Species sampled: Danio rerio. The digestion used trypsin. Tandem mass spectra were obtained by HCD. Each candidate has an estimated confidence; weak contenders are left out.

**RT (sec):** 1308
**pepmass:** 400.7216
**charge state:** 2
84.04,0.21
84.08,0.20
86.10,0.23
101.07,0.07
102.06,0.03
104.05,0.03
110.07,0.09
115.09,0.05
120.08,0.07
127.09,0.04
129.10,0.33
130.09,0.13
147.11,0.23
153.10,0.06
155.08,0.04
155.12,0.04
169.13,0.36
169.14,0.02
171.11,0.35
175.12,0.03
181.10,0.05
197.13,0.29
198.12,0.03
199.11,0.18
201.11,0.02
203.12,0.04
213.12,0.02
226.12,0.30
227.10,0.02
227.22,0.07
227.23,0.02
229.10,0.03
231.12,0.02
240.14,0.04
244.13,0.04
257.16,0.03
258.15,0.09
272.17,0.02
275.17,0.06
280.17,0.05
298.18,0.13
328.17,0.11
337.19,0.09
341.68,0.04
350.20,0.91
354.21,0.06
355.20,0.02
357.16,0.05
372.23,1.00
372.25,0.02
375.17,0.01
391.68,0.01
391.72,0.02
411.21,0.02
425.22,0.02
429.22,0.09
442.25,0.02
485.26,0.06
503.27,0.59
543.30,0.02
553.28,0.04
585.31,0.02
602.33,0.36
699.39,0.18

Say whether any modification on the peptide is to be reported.
Negative.

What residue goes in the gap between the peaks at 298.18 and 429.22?
The spacing of 131.04 matches methionine (M), whose residue mass is 131.04.

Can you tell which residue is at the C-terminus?
It is lysine (K).

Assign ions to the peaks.
y1 +K = 147.11; y2 +Q = 275.17; y3 +P = 372.23; y4 +M = 503.27; y5 +V = 602.33; y6 +P = 699.39; y6++ = 350.20; b2 +TP = 199.11; b3 +V = 298.18; b4 +M = 429.22; y1-H2O = 129.10; y1-NH3 = 130.09; y2-H2O = 257.16; y2-NH3 = 258.15; y3-H2O = 354.21; y3-NH3 = 355.20; y4-H2O = 485.26; y5-NH3 = 585.31; y6-NH3++ = 341.68; b2-H2O = 181.10; b3-H2O = 280.17; b4-H2O = 411.21; a2 = 171.11; precursor-H2O++ = 391.72; internal PV-CO = 169.13; internal PV = 197.13; internal PQ-CO = 198.12; internal MP-CO = 201.11; internal VM-CO = 203.12; internal PQ = 226.12; internal MP = 229.10; internal VM = 231.12; internal PVM = 328.17; internal MPQ = 357.16; internal PVMP = 425.22; internal PVMPQ = 553.28; immonium Q-NH3 = 84.04; immonium K-NH3 = 84.08; immonium Q = 101.07; immonium M = 104.05

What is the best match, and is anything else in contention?
TPVMPQK 0.99

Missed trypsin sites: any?
Zero.